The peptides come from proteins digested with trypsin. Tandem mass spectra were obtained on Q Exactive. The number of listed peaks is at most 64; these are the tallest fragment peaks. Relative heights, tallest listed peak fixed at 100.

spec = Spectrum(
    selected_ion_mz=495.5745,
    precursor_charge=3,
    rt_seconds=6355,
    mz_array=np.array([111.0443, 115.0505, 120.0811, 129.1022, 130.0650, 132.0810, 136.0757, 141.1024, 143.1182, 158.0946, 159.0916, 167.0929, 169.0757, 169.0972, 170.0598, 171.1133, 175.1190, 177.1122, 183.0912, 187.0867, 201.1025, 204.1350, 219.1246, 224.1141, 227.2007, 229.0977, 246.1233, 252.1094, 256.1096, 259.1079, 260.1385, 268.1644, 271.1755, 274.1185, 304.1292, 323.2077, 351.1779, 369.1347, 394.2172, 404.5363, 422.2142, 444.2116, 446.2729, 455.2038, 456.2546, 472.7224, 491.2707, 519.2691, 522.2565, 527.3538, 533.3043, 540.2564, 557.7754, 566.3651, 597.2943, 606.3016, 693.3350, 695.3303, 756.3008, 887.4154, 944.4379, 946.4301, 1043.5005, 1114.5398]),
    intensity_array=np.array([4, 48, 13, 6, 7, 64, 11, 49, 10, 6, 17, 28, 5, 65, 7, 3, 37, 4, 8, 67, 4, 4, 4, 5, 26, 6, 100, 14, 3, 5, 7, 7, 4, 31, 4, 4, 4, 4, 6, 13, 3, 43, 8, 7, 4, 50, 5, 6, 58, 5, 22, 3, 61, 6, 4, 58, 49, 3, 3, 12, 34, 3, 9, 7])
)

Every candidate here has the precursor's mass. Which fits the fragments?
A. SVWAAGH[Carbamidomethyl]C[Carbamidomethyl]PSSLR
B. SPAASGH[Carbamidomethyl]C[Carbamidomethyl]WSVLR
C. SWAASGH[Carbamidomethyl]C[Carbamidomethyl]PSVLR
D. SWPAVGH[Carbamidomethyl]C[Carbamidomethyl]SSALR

Choose D, SWPAVGH[Carbamidomethyl]C[Carbamidomethyl]SSALR. Totals of matched b and y ions: 1 for A, 1 for B, 3 for C and 14 for D.

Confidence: probable
Interpreted peaks: y1 175.12, y4 446.27, y5 533.30, y6 693.34, y7 887.42, y7^2 444.21, y8 944.44, y8^2 472.72, y9 1043.50, y9^2 522.26, y10 1114.54, y10^2 557.78, y11^2 606.30, y11^3 404.54, b2 274.12, y1-NH3 158.09, y2-NH3 271.18, y11-H2O^2 597.29, b2-H2O 256.11, a2 246.12, int(PA-CO) 141.10, int(AV-CO) 143.12, int(PA) 169.10, int(AV) 171.11, int(GH[Carbamidomethyl]-CO) 224.11, int(GH[Carbamidomethyl]) 252.11, int(PAV) 268.16, int(VGH[Carbamidomethyl]) 351.18, int(AVGH[Carbamidomethyl]) 422.21, int(PAVGH[Carbamidomethyl]) 519.27, imm W 159.09